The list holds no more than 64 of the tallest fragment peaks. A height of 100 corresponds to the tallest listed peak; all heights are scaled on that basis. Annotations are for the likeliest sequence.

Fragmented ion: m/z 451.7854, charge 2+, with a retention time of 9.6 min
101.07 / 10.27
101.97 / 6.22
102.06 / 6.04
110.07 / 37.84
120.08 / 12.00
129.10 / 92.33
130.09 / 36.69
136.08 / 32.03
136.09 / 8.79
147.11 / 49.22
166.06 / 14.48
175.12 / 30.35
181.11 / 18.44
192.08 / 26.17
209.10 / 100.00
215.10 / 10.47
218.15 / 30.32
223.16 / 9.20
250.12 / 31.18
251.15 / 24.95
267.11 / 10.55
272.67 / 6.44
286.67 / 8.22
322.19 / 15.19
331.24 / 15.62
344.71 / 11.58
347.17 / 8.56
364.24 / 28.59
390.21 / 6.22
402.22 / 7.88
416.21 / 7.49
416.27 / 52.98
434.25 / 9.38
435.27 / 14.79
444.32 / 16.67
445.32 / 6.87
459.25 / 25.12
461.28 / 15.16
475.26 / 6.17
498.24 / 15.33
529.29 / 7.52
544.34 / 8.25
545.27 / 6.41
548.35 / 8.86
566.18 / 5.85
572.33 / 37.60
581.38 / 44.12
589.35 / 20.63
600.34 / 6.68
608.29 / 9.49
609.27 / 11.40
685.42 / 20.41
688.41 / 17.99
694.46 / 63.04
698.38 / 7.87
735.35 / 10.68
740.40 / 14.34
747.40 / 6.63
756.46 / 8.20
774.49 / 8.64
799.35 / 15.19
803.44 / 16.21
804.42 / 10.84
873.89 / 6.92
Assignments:
- 147.11: y(1) +K
- 218.15: y(2) +A
- 331.24: y(3) +L
- 444.32: y(4) +L
- 581.38: y(5) +H
- 694.46: y(6) +I
- 416.27: y(7)²⁺ +H
- 209.10: b(2) +AH
- 322.19: b(3) +I
- 459.25: b(4) +H
- 572.33: b(5) +L
- 286.67: b(5)²⁺
- 685.42: b(6) +L
- 756.46: b(7) +A
- 129.10: y(1)-H2O
- 130.09: y(1)-NH3
- 181.11: a(2)
- 544.34: a(5)
- 223.16: int(HI-CO)
- 251.15: int(HI)
- 364.24: int(IHL)
- 435.27: int(HLLA)
- 110.07: imm. H
Best match: AHIHLLAK (0.99)
Formula: C42H71N13O9 | Precursor mass error: +7.2 ppm | Share of listed intensity explained: 61% | Backbone bonds with an ion: 7 of 7 | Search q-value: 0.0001 | From protein: Phosphate propanoyltransferase (DEACI_0805, A0A8S0XCS4) | Species: Acididesulfobacillus acetoxydans | Stretches of unproven order: none

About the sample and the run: The sample originates from Acididesulfobacillus acetoxydans. Recorded for this sample: strain: DSM 29876; material: cells; medium: anoxic basal medium with glycerol and yeast extract; time: mid-exponential phase; treatment: nitrate as electron acceptor (20 mM nitrate). Proteins were proteolysed with trypsin. Recorded with HCD fragmentation (instrument: Orbitrap Exploris 480).